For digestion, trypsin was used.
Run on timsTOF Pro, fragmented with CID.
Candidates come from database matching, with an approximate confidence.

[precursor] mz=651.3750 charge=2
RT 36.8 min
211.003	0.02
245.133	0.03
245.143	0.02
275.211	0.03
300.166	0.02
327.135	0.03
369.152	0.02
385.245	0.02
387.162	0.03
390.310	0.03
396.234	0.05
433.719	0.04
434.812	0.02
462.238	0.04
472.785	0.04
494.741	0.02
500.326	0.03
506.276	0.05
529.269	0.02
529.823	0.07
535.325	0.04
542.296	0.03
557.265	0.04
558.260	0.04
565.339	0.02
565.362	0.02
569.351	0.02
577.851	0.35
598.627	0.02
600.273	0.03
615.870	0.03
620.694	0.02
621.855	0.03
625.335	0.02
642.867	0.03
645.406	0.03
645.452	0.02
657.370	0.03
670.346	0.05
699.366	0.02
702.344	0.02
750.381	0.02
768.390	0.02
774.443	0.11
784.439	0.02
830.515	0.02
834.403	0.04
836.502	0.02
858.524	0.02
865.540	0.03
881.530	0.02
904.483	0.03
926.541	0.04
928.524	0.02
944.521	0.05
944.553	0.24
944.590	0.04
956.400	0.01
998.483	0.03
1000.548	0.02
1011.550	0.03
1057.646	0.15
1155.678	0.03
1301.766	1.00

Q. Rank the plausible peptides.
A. FPIGLEEQIKK
Confidence: 99%

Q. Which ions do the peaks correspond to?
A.
| m/z | ion |
|---|---|
| 245.13 | b2 |
| 275.21 | y2 |
| 472.79 | y8 2+ |
| 577.85 | y10 2+ |
| 642.87 | p-NH3 2+ |
| 645.41 | y5 |
| 657.37 | b6 |
| 774.44 | y6 |
| 926.54 | y8-H2O |
| 944.55 | y8 |
| 1057.65 | y9 |
| 1301.77 | p |

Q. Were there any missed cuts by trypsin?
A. n = 1; after K10.